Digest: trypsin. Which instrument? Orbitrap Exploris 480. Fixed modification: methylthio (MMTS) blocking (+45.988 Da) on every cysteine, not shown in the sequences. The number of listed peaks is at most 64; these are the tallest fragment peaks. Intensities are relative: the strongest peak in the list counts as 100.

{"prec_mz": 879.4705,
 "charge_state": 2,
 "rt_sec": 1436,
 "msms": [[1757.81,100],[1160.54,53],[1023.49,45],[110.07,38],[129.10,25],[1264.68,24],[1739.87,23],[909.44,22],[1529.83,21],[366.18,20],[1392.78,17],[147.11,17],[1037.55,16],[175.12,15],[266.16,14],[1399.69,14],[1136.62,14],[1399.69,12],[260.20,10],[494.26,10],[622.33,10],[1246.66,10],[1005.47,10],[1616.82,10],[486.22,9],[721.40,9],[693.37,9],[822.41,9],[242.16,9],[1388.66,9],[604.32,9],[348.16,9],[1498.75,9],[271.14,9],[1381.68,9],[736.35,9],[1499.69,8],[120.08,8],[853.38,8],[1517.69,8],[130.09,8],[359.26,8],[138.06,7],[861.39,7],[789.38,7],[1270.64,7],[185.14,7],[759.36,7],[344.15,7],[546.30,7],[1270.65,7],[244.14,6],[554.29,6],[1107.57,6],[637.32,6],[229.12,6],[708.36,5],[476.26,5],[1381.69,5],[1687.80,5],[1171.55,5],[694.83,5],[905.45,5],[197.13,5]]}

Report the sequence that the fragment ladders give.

Precursor neutral mass is 1756.926 Da (m/z 879.4705, charge state 2+).

Reading from the C-terminal end, the y series starts at water plus a proton (19.018):
y1 147.11: +128.09 = K
y2 260.20: +113.09 = L/I
y? 1037.55: +777.35 = unidentified residues
y? 1136.62: +99.07 = V
y? 1264.68: +128.06 = Q
y? 1392.78: +128.10 = K
y? 1529.83: +137.05 = H
Delta (MH+ - last y): 228.10 = a gap (could be D + L/I, or E + V, or M + P, or N + N, in either order)

With a proton (1.007) as the starting point, the b ladder from the N-terminus reads:
b2 229.12: +228.11 = a gap (could be D + L/I, or E + V, or M + P, in either order)
b3 366.18: +137.06 = H
b5 622.33: +256.15 = a gap (could be K + Q, in either order)
b6 721.40: +99.07 = V
b? 1107.57: +386.17 = unidentified residues
b? 1270.64: +163.07 = Y
b? 1399.69: +129.05 = E
b? 1498.75: +99.06 = V
Gap between the last b ion and the whole peptide (MH+, less water): 241.17 = a gap (could be K + L/I, in either order)

These steps get as far as [228.11]HKQV[386.17]YEVLK, leaving the gaps open. L stands for leucine or isoleucine, which have the same mass.

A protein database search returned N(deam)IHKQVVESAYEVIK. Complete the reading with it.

The gap of 228.11 is N(deam)I, calculated 228.111.
The gap of 386.17 is VESA, calculated 386.180.
Total: 1756.936 Da calculated, 1756.926 Da from the precursor.

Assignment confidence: 0.98
Assignments:
147.11  y1
260.20  y2
1037.55  y9
1136.62  y10
1264.68  y11
1392.78  y12
1529.83  y13
229.12  b2
366.18  b3
622.33  b5
721.40  b6
1107.57  b10
554.29  b10^2
1270.64  b11
1399.69  b12
1498.75  b13
129.10  y1-H2O
130.09  y1-NH3
1246.66  y11-H2O
348.16  b3-H2O
476.26  b4-H2O
604.32  b5-H2O
1381.68  b12-H2O
110.07  imm(H)